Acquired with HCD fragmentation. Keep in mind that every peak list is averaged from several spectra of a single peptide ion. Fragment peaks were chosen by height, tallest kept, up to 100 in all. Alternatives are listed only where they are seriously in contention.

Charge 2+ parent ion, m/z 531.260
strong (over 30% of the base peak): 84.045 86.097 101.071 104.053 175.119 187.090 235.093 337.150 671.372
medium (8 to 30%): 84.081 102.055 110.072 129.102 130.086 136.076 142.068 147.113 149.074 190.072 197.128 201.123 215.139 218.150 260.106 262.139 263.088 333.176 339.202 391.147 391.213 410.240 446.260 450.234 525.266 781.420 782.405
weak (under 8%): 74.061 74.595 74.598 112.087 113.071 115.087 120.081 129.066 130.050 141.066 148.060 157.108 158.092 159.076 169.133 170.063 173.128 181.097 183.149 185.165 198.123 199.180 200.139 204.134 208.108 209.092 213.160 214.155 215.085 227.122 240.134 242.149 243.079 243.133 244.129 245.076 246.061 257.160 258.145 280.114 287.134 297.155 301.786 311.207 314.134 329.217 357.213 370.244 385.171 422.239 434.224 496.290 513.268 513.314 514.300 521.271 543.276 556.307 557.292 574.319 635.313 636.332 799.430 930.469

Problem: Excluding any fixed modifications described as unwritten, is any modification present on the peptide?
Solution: No, none to report.

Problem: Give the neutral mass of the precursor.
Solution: A neutral mass of 1060.505 Da follows from (m/z − 1.00728) × 2.

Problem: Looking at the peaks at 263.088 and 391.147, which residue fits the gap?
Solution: Gap 128.059: glutamine (Q), residue mass 128.059.

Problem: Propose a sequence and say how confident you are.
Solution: MMQPQLADK, near certain, 99%

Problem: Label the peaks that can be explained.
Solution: 147.113 -> y1, 262.139 -> y2, 333.176 -> y3, 446.260 -> y4, 574.319 -> y5, 671.372 -> y6, 799.430 -> y7, 930.469 -> y8, 263.088 -> b2, 391.147 -> b3, 129.102 -> y1-H2O, 130.086 -> y1-NH3, 244.129 -> y2-H2O, 556.307 -> y5-H2O, 557.292 -> y5-NH3, 781.420 -> y7-H2O, 782.405 -> y7-NH3, 391.213 -> y7-H2O²⁺, 245.076 -> b2-H2O, 235.093 -> a2, 214.155 -> internal QL-CO, 242.149 -> internal QL, 260.106 -> internal MQ, 339.202 -> internal PQL, 410.240 -> internal PQLA, 525.266 -> internal PQLAD, 84.045 -> Imm-Q-NH3, 84.081 -> Imm-K-NH3, 86.097 -> Imm-L/I, 101.071 -> Imm-Q, 104.053 -> Imm-M

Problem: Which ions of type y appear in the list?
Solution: y1, y2, y3, y4, y5, y6, y7 and y8.